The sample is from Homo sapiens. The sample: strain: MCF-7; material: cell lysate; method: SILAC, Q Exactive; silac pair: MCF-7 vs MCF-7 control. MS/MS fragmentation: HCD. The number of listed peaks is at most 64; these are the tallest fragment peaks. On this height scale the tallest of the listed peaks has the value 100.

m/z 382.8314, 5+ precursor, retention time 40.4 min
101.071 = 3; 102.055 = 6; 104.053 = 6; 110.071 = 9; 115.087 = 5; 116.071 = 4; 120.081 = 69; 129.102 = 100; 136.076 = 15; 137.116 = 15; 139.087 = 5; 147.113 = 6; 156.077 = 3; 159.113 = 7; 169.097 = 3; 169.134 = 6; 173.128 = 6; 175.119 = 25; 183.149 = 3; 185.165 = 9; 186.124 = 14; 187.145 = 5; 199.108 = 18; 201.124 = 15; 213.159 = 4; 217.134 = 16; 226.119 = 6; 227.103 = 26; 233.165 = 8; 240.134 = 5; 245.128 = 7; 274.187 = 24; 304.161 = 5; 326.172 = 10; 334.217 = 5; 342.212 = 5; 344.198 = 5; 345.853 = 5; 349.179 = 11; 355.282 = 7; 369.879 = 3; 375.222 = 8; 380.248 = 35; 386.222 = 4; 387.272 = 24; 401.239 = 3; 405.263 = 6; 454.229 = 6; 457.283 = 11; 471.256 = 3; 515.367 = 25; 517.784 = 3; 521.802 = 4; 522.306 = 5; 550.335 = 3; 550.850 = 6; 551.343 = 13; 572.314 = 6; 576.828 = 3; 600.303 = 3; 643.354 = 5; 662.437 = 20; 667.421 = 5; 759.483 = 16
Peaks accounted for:
y1	175.119
y2	274.187
y3	387.272
y4	515.367
y5	662.437
y6	759.483
y6++	380.248
y9++	550.850
y10+++	405.263
b2	227.103
b3	326.172
b4	454.229
b6++	349.179
b9-H2O++	517.784
a2	199.108
internal IV-CO	185.165
internal IV	213.159
internal PF-CO	217.134
internal PF	245.128
internal KNV	342.212
internal VPF	344.198
internal VQKD	471.256
immonium Q	101.071
immonium E	102.055
immonium F	120.081
Proposed peptides:
1. PEVQKDIKNVPFKIVR, probability 0.99
Modified residues: none
Formula: C88H148N24O23
Precursor error: +3.0 ppm
Cleavages seen: 11 of 15
From protein: Stress-70 protein, mitochondrial (HSPA9, P38646)
Organism: Homo sapiens
Measured neutral mass: 1909.121 Da
Residues whose order the peaks leave open: P1-E2, K5-D6, K8-V10